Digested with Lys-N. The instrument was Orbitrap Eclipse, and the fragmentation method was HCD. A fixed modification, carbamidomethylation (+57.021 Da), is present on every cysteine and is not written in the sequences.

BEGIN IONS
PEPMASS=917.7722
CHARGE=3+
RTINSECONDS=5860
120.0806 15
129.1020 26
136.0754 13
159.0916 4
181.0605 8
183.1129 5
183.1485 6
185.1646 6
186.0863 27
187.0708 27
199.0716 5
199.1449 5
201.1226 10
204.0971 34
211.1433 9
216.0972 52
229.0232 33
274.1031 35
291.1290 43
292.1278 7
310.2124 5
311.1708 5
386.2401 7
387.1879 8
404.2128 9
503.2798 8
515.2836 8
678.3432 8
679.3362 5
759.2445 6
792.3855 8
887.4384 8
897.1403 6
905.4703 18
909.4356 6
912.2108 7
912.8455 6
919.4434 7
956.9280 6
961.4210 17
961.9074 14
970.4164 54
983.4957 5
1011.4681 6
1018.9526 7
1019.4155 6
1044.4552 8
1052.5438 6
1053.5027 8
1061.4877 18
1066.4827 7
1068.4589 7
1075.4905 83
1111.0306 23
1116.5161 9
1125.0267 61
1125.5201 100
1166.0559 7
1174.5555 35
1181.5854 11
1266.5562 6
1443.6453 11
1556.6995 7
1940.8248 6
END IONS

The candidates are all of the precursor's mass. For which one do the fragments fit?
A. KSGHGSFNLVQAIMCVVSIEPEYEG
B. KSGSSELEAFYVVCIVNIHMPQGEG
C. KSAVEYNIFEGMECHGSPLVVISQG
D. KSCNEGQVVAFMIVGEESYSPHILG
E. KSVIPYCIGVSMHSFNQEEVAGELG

C
Matched fragment ions of the b and y series: 0 for A, 1 for B, 16 for C, 0 for D and 0 for E.

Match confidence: near certain, 99%
Interpreted peaks:
immonium F	120.0806
immonium Y	136.0754
internal-IS-H2O	183.1129
internal-PL-CO	183.1485
y2-H2O	186.0863
y2-NH3	187.0708
internal-VV	199.1449
internal-IS	201.1226
y2	204.0971
internal-PL	211.1433
internal-SQ	216.0972
y3-NH3	274.1031
y3	291.1290
internal-PLV	310.2124
b4	386.2401
y4-NH3	387.1879
y4	404.2128
y5	503.2798
b5	515.2836
b6	678.3432
b7	792.3855
b8	905.4703
b17-H2O^2+	961.4210
b17-NH3^2+	961.9074
b17^2+	970.4164
b18^2+	1018.9526
b9	1052.5438
b19-H2O^2+	1066.4827
b19^2+	1075.4905
b20-NH3^2+	1116.5161
b20^2+	1125.0267
b20^2+ iso1	1125.5201
b21-NH3^2+	1166.0559
b21^2+	1174.5555
b10	1181.5854